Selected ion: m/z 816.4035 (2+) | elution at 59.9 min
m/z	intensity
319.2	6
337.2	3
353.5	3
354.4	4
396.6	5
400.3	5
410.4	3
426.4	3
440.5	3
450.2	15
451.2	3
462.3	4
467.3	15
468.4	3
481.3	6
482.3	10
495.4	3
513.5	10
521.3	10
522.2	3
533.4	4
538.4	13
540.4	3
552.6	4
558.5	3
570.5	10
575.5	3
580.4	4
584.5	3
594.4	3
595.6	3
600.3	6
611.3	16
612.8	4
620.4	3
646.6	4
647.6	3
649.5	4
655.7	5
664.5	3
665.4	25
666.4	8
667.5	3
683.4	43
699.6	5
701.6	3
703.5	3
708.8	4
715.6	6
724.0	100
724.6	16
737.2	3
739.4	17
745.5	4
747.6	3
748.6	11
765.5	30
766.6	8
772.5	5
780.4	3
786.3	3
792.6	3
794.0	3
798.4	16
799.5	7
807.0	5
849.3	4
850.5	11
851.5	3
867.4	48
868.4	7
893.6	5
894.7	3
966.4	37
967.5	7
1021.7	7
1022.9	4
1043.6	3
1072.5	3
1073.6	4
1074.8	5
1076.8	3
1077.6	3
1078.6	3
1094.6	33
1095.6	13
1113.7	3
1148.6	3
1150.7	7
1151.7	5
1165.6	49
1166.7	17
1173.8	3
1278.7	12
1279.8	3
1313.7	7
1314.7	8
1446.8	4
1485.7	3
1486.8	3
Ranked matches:
1. ANPALAQVQQEYGDK | very strong
PTMs: none; Elemental formula: C70H110N20O25; Share of listed intensity explained: 63%; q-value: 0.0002; Protein match: Lipoprotein (MXAN_4966, Q1D2K1); Taxon: Myxococcus xanthus; Order taken from the database: A1-N2, P3-A4, G13-D14
Matched peaks:
319.2 y3
337.2 b4-NH3
450.2 b5-NH3
451.2 b5-NH3+i
467.3 b5
468.4 b5+i
482.3 y4
521.3 b6-NH3
522.2 b6-NH3+i
538.4 b6
611.3 y5
649.5 b7-NH3
724.0 y13^2
739.4 y6
748.6 b8-NH3
765.5 b8
766.6 b8+i
850.5 y7-NH3
851.5 y7-NH3+i
867.4 y7
868.4 y7+i
893.6 b9
894.7 b9+i
966.4 y8
967.5 y8+i
1021.7 b10
1077.6 y9-NH3
1078.6 y9-NH3+i
1094.6 y9
1095.6 y9+i
1148.6 y10-NH3
1150.7 b11
1151.7 b11+i
1165.6 y10
1166.7 y10+i
1278.7 y11
1279.8 y11+i
1313.7 b12
1446.8 y13
1485.7 b14

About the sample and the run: This sample is of Myxococcus xanthus DK 1622 origin. The sample: strain: DK1622; material: colony cells from interaction zone; medium: CTT agar (1.5%); pairing: wild type with wild type (non-boundary); genotype: wild type. The protein sample was treated with trypsin for digestion. Data were collected with CID fragmentation on LTQ Orbitrap Velos. Fragment masses are of low resolution, good to about 0.5 m/z.